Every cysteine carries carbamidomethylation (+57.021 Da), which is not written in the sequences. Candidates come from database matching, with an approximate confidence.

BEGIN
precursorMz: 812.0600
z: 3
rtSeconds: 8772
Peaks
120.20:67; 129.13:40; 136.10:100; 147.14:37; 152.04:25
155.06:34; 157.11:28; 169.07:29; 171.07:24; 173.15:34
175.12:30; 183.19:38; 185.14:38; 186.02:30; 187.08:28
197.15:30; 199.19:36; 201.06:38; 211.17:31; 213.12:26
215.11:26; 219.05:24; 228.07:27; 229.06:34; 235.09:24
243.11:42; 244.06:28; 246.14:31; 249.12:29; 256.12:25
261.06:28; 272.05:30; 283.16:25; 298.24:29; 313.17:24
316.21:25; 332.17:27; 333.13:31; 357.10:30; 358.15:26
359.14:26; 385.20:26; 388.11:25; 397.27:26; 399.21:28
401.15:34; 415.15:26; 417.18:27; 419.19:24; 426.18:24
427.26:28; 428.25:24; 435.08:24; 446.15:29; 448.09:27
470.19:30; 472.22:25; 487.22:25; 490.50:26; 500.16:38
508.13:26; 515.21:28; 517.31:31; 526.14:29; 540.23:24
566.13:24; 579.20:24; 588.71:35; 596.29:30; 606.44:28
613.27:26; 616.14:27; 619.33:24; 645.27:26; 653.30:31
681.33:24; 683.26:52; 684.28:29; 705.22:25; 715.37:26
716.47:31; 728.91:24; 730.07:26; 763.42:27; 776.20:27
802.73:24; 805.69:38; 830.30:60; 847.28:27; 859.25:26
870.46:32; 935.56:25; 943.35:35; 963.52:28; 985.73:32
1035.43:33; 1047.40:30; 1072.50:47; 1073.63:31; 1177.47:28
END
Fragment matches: 147.14 y1+ +K; 332.17 y3+ +NA; 596.29 y5+ +TY; 683.26 y6+ +S; 830.30 y7+ +F; 943.35 y8+ +I; 1072.50 y9+ +E; 333.13 b3+ +ANM(ox); 446.15 b4+ +L; 517.31 b5+ +A; 763.42 b7+ +MD; 129.13 y1-H2O+; 579.20 y5-NH3+; 169.07 b2-NH3+; 859.25 b8-NH3+; 120.20 imm F; 136.10 imm Y; 684.28 y6+ isotope; 1073.63 y9+ isotope
First choice: ANM(ox)LAMDIQGTSIEIFSTYNAK (98%)
Modifications: oxidation on M3
Chemical formula: C105H168N26O36S2
Theoretical neutral mass: 2433.1556 Da
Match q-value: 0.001
From protein: Uncharacterized protein (SPN3US_0038, G5DED1)
Neutral mass: 2433.158 Da
Residues the ladder does not order: A1-M3, M6-D7, I8-I13, T18-Y19, N20-A21

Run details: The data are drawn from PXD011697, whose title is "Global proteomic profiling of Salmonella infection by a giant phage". The sample is from Salmonella phage SPN3US. Recorded for this sample: material: cells; medium: M9CA medium with glucose. Proteolysis was carried out with trypsin. What were the spectra measured on? Orbitrap Fusion Lumos. Fragments were measured at unit resolution, so match them within 0.5 m/z.